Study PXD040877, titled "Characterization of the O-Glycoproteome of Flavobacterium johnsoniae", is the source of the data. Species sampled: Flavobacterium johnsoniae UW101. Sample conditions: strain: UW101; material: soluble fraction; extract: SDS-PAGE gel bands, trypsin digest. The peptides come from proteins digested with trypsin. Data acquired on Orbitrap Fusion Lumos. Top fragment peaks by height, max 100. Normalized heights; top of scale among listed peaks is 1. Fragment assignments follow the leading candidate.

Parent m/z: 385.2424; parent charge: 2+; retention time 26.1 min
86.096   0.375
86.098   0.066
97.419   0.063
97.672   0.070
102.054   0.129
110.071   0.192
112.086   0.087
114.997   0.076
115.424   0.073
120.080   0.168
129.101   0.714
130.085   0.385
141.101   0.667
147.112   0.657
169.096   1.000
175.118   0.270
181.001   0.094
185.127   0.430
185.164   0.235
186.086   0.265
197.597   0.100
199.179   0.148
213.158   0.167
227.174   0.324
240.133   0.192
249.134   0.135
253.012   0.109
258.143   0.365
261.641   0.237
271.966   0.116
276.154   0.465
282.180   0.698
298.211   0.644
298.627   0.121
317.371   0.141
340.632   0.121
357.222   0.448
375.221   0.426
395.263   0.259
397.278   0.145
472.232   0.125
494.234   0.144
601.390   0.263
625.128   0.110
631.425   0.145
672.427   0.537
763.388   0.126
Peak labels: 86.10 = immonium L/I, 102.05 = immonium E, 129.10 = y1-H2O+, 130.09 = y1-NH3+, 141.10 = a2+, 147.11 = y1+, 169.10 = b2+, 185.13 = internal-AL, 185.16 = internal-LV-CO, 199.18 = internal-LL-CO, 213.16 = internal-LV, 227.17 = internal-LL, 258.14 = y2-H2O+, 276.15 = y2+, 282.18 = b3+, 298.21 = internal-ALL, 375.22 = y3+, 395.26 = b4+, 397.28 = internal-ALLV, 601.39 = y5+, 672.43 = y6+
Putative peptide: PALLVEK
Est. probability: 0.99
Formula: C36H64N8O10
Calculated mass: 768.4745 Da
Explained intensity: 70%
Backbone bonds with an ion: 6 of 6
Taxon: Flavobacterium johnsoniae
Precursor neutral mass: 768.470 Da
Specificity: one end was not made by the enzyme